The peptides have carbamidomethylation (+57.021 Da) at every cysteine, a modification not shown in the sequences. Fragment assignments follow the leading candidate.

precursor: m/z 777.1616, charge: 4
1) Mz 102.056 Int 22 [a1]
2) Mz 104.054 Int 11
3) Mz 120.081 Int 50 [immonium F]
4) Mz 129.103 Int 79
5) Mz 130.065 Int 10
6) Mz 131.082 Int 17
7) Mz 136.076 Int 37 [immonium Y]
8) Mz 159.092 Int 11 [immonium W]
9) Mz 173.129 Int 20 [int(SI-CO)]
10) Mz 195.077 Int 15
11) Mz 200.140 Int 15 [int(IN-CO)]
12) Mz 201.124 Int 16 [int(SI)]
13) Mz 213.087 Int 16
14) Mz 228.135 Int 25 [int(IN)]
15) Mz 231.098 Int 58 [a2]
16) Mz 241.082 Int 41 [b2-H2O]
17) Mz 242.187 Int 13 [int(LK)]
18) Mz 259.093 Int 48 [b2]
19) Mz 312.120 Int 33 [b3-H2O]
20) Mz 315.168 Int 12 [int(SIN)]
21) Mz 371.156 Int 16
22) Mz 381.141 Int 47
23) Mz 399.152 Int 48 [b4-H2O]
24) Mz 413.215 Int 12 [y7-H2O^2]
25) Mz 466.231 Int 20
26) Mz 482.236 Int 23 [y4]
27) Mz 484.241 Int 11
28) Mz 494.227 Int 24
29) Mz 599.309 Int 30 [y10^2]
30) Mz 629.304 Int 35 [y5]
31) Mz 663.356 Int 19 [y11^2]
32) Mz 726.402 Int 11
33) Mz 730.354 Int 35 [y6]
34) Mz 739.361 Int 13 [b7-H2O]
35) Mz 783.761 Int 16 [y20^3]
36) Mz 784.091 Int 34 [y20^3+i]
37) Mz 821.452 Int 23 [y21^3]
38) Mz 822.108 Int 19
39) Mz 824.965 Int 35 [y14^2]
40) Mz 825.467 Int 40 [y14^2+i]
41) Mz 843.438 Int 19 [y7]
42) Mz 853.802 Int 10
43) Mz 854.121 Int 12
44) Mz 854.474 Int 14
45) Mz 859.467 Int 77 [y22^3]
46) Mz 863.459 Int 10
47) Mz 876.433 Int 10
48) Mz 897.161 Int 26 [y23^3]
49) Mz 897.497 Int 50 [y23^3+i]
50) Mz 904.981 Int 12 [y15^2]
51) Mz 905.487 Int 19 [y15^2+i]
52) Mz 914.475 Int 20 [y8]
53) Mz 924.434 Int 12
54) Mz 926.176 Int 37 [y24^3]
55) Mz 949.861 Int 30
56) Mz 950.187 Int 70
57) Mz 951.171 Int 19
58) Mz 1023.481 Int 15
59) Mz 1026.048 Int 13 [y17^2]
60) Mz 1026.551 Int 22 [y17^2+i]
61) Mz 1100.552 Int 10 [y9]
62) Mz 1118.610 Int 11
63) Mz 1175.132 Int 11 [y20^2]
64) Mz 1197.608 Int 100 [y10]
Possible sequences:
* EEASINLNAINKCPLLKPWALTFSYGR | 99%
Modified residues: only the fixed ones
Precursor error: +1.8 ppm
Explained intensity: 70%
Bond coverage: 17 of 26
From protein: Fructose-bisphosphate aldolase A (ALDOA, P04075)
Species: Homo sapiens
Precursor neutral mass: 3104.617 Da
Residues whose order the peaks leave open: N8-I10, N11-K12, P14-L16, S24-R27

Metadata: The origin of the sample is Homo sapiens. Conditions of this sample: extract: K-GG peptide immunoprecipitation. The technique used to fragment the peptides was HCD.